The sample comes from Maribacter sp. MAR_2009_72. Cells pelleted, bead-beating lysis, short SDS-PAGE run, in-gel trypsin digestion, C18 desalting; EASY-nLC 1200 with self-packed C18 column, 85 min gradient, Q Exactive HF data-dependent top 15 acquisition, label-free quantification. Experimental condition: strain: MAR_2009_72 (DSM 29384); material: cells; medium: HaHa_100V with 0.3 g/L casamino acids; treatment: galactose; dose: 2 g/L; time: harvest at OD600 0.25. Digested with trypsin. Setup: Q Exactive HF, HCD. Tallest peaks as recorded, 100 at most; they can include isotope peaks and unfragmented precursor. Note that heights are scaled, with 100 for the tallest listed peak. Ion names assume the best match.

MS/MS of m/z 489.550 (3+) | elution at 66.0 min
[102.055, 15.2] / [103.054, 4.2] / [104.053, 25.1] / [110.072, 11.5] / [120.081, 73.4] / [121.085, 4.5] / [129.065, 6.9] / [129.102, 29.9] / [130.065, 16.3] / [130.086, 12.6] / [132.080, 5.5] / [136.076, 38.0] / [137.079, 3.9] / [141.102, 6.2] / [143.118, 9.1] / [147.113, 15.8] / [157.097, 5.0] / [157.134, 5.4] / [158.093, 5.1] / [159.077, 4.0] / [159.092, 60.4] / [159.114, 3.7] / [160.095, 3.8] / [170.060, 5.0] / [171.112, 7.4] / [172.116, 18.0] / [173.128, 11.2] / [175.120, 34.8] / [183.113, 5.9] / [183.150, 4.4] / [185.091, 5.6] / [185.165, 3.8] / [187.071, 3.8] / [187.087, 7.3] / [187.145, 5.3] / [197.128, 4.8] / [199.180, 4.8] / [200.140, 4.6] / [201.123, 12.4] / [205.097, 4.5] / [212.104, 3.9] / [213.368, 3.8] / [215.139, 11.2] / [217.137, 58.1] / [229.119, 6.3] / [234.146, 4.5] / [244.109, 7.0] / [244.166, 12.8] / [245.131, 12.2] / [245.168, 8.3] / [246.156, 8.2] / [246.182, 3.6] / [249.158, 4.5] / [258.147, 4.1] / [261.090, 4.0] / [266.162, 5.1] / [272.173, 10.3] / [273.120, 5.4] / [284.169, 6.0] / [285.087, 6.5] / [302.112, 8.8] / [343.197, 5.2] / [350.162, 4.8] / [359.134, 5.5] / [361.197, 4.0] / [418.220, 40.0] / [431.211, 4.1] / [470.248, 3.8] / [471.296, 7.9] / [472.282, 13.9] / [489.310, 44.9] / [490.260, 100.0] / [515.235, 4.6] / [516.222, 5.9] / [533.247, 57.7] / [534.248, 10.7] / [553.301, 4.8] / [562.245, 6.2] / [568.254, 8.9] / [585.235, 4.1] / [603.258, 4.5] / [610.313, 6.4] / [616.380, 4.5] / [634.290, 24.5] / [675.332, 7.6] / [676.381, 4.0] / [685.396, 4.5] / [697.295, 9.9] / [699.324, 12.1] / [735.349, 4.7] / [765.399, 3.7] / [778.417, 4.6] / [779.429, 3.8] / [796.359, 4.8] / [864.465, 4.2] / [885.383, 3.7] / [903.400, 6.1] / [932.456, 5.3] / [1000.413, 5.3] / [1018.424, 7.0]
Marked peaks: {"102.055": "imm E", "104.053": "imm M", "158.093": "y1-NH3", "159.092": "imm W", "160.095": "imm W 13C", "175.120": "y1", "217.137": "a2", "245.131": "b2", "359.134": "int. WDG", "361.197": "y2", "418.220": "y3", "431.211": "b3", "515.235": "y4-H2O", "516.222": "y4-NH3", "533.247": "y4", "534.248": "y4 13C", "603.258": "b5", "634.290": "y5", "735.349": "y6", "903.400": "y8-H2O", "1018.424": "y9-H2O"}
Best match: MLWDGETTN(deam)GWR
Estimated probability: 99%
Lower-ranked matches: none found
Modified residues: deamidation on N9
Molecular formula: C64H91N17O21S
Theoretical neutral mass: 1465.6296 Da
Order taken from the database: M1-L2, D4-G5